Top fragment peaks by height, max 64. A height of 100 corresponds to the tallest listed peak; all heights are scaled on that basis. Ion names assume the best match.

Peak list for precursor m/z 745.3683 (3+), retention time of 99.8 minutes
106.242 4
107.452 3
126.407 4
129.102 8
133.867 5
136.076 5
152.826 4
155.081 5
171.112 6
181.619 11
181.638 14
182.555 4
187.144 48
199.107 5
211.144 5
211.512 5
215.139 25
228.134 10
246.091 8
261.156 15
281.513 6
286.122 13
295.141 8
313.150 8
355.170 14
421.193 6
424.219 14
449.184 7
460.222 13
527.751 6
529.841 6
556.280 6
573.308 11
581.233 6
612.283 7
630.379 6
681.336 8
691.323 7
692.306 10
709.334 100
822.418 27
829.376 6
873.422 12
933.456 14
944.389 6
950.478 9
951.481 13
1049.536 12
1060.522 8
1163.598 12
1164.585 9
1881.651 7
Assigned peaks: 261.156 is y2 +NK, 424.219 is y3 +Y, 612.283 is y5 +GM, 709.334 is y6 +P, 355.170 is y6++, 822.418 is y7 +L, 950.478 is y8 +Q, 1049.536 is y9 +V, 1163.598 is y10 +N, 215.139 is b2 +TL, 460.222 is b4 +MN, 573.308 is b5 +I, 873.422 is b8 +ADN, 129.102 is y1-H2O, 692.306 is y6-NH3, 933.456 is y8-NH3, 556.280 is b5-NH3, 187.144 is a2, 155.081 is int. PG, 171.112 is int. PT-CO, 199.107 is int. PT, 211.144 is int. LP, 228.134 is int. NI, 246.091 is int. MN, 286.122 is int. PGM, 295.141 is int. NPT-H2O, 313.150 is int. NPT, 449.184 is int. PGMY, 136.076 is Imm-Y
Shortlist:
#1 TLMNIADNPTNVQLPGMYNK (0.99)
Modifications: none | Monoisotopic mass: 2233.0871 Da | Matched intensity: 74% | Bonds covered: 12 of 19 | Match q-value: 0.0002 | Specificity: one end was not made by the enzyme | Order not shown by the fragments: T1-L2, M3-N4, A6-N8, P9-T10, G16-M17, N19-K20

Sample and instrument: The sample material stems from Arabidopsis thaliana. Experimental condition: genotype: DCS2 overexpression (YFP tag); treatment: immunoprecipitation bait DCS2 (YFP tag). Proteins were proteolysed with trypsin. Spectra from Orbitrap Fusion, fragmentation method HCD.